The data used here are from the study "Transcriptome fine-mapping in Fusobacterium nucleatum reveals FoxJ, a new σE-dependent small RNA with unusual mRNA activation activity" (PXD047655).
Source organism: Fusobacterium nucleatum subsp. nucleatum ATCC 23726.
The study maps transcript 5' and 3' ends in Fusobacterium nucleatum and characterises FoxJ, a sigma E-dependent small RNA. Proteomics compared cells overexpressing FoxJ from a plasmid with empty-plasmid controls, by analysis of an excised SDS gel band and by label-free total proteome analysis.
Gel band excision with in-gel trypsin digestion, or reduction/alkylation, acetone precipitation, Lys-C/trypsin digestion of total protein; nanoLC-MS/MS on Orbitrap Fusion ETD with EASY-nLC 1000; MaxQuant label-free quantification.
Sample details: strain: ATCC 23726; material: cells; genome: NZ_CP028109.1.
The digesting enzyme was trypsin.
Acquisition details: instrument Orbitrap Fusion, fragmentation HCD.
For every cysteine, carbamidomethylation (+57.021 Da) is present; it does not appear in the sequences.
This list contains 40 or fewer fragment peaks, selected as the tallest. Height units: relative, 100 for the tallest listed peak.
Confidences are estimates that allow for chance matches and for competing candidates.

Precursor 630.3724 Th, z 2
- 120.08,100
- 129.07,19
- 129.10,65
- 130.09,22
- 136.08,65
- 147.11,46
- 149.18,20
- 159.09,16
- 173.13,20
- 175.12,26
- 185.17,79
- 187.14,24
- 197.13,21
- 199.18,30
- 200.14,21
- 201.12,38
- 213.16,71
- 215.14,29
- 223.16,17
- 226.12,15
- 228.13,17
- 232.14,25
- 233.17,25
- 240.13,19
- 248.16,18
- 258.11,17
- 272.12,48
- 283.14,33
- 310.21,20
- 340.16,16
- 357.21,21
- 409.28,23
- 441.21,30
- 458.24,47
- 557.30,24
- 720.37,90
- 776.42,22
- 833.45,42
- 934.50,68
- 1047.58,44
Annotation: {"175.12": "y1", "232.14": "y2", "458.24": "y4", "557.30": "y5", "720.37": "y6", "833.45": "y7", "934.50": "y8", "1047.58": "y9", "213.16": "b2", "441.21": "y4-NH3", "409.28": "b4-H2O", "185.17": "a2", "187.14": "IT-CO internal", "197.13": "VP internal", "215.14": "IT internal", "136.08": "Imm-Y"}
Top hit: VIITIYVPEGR
Conf.: 99%
Monoisotopic mass: 1258.7285 Da
Error: +1.4 ppm
Explained intensity: 51%
Bond coverage: 8 of 10
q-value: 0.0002
Source protein: Cobalt-precorrin-5B C(1)-methyltransferase (cbiD, Q8REW8)
Residues: 150-160
Observed mass: 1258.730 Da